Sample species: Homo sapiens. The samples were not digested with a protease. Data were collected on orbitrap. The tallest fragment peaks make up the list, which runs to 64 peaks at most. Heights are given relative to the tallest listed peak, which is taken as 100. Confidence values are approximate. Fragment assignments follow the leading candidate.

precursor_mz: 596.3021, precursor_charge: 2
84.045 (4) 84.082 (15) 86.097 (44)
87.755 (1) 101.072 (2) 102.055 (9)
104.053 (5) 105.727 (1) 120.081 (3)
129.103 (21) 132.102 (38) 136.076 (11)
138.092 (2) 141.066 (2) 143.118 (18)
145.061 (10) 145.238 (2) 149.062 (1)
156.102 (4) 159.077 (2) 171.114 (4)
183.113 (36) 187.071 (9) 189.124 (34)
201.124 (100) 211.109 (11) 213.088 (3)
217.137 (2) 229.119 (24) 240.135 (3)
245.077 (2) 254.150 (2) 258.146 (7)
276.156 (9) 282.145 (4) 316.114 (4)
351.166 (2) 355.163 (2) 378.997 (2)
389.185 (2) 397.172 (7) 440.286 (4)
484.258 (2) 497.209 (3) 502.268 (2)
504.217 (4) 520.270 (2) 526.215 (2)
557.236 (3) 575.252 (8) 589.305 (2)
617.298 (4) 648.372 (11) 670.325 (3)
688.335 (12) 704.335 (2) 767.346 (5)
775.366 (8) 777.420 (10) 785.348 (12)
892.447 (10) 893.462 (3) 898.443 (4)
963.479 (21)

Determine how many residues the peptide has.
11 residues long.

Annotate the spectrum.
ion	m/z
y(1)	132.10
y(2)	189.12
y(3)	276.16
y(6)	648.37
y(7)	777.42
y(8)	892.45
y(9)	963.48
b(2)	229.12
y(2)-H2O	171.11
y(3)-H2O	258.15
y(5)-H2O	502.27
b(2)-H2O	211.11
b(3)-H2O	282.15
b(4)-H2O	397.17
b(5)-H2O	526.22
b(7)-H2O	785.35
b(8)-H2O	898.44
a(1)	102.06
a(2)	201.12
internal SG	145.06
internal AD-CO	159.08
internal AD	187.07
internal DE	245.08
internal ADE	316.11
internal EKM	389.19
internal DEKM	504.22
immonium E-H2O	84.05
immonium K-NH3	84.08
immonium L/I	86.10
immonium M	104.05

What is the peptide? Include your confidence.
EVADEKMLSGL, probability 0.99

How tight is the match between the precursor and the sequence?
Taking 596.2999 as the calculated m/z, the error equals +3.7 ppm.